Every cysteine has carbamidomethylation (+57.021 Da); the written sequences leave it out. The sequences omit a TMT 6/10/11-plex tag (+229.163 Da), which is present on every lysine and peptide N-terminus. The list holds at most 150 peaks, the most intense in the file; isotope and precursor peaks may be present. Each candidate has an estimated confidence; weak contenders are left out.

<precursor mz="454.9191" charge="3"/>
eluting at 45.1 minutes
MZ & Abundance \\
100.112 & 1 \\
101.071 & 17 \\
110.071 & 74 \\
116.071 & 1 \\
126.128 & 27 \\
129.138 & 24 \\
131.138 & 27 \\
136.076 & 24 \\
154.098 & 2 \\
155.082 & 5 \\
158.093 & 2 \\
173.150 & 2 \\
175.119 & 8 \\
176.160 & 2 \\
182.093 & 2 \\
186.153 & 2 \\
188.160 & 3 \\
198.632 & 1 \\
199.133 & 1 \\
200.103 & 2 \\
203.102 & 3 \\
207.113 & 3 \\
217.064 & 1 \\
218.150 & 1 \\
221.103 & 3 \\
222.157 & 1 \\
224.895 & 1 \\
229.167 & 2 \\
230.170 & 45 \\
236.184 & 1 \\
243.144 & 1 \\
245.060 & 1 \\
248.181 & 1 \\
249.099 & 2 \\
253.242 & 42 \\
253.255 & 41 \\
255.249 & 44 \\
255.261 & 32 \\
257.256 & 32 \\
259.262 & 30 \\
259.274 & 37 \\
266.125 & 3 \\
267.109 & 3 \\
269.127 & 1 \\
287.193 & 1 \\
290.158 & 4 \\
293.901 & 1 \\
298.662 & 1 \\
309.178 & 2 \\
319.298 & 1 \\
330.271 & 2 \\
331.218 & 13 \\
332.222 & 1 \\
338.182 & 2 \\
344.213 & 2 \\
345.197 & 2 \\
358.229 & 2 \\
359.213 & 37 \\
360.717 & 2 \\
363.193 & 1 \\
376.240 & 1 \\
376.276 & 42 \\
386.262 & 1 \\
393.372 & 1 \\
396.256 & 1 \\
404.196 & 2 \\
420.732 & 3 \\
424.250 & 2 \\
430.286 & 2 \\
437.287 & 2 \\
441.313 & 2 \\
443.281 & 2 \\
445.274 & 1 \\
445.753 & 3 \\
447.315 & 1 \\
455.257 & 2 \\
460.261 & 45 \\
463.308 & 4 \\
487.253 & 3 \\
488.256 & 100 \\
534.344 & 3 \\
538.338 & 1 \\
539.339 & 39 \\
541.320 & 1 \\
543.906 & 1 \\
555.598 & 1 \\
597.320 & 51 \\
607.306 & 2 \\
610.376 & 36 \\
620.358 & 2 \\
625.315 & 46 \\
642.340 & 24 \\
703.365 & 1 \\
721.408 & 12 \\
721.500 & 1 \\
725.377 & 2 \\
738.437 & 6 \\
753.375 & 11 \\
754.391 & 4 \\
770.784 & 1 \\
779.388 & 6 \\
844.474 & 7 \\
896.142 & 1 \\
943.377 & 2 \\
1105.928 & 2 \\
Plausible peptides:
1) EEHQAYK - 98%
Molecular formula: C55[13C]8H97N13[15N]2O18
Theoretical neutral mass: 1361.7345 Da
Precursor error: +0.7 ppm
Bonds covered: 6 of 6
From protein: Mitochondrial import inner membrane translocase subunit TIM16 (MGAL_10B064339, A0A8B6DLJ7)
Species: Mytilus galloprovincialis
Fragment annotation: 488.256 b2, 110.071 imm H, 597.320 a3, 625.315 b3, 230.170 cleaved tag, 460.261 a2, 376.276 y1, 539.339 y2, 359.213 b1, 610.376 y3, 126.128 reporter, 131.138 reporter, 129.138 reporter, 136.076 imm Y, 101.071 imm Q, 331.218 a1, 721.408 y4-17, 753.375 b4, 738.437 y4, 267.109 internal-EH, 266.125 internal-HQ, 404.196 b5-17^2, 607.306 b3-18, 249.099 internal-EH-18, 200.103 internal-QA, 725.377 a4, 332.222 a1 13C

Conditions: Taxon: Mytilus galloprovincialis. The sample: material: oocytes; multiplexed conditions: seawater control, DMSO 1.5 M, ethylene glycol 1.5 M, each cryoprotectant with flash freezing or monitored slow freezing; fraction: 2. For digestion, trypsin was used. Data acquired on LTQ Orbitrap Elite.